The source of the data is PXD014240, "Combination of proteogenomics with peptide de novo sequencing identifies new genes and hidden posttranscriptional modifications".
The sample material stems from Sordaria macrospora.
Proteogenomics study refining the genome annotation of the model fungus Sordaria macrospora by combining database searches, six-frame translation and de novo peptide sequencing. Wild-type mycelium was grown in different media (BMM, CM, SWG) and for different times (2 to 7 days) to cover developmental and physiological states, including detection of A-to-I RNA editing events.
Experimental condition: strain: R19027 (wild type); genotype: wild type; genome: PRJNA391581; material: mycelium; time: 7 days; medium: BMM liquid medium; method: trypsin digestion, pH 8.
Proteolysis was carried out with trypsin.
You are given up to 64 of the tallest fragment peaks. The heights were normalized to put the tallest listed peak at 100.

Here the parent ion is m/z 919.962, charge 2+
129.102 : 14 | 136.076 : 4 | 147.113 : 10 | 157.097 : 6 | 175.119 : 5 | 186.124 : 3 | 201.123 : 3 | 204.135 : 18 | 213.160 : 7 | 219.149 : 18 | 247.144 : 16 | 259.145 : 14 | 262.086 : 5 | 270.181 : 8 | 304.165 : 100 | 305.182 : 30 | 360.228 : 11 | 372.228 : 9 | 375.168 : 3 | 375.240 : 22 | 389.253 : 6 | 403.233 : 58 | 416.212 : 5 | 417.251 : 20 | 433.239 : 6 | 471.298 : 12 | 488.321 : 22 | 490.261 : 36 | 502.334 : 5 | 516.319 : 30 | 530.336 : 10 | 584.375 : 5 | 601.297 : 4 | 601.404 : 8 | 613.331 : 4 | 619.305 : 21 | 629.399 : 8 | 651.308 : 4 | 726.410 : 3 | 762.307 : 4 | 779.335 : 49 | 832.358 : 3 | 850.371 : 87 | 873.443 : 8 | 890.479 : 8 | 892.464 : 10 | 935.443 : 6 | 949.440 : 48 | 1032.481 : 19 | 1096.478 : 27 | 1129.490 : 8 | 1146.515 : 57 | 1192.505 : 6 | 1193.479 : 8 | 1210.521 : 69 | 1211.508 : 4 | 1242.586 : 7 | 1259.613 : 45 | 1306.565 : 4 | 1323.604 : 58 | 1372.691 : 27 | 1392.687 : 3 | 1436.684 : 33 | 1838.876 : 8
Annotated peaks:
ion	m/z
a2	129.102
y1	147.113
b2	157.097
y2-H2O	186.124
y2	204.135
int(VL)	213.160
int(VF-CO)	219.149
int(VF)	247.144
int(NM[+15.9949])	262.086
b3	304.165
y3	305.182
int(FVL)	360.228
int(LNM[+15.9949])	375.168
a4	375.240
b4	403.233
y4-NH3	416.212
y4	433.239
a5	488.321
y5	490.261
b5	516.319
y6-H2O	601.297
a6	601.404
y6	619.305
b6	629.399
y7-NH3	762.307
y7	779.335
y8-H2O	832.358
y8	850.371
b8	890.479
y9	949.440
y10-CH4SO	1032.481
y10	1096.478
y11-CH4SO	1146.515
y11-H2O	1192.505
y11	1210.521
y12-NH3	1306.565
y12	1323.604
y13-CH4SO	1372.691
y13	1436.684
Proposed sequence: GVFVLLNM[+15.9949]VAC[+57.0215]EGQTGK
Reliability: confident, 99%
PTMs: oxidation on M8 and carbamidomethylation on C11 | Formula: C79H131N21O25S2 | Share of listed intensity explained: 81% | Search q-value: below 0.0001 | Protein: UNC-45/Cro1/She4 central domain-containing protein (SMACR_08804, A0A8S8ZGG1) | Residues: 653-669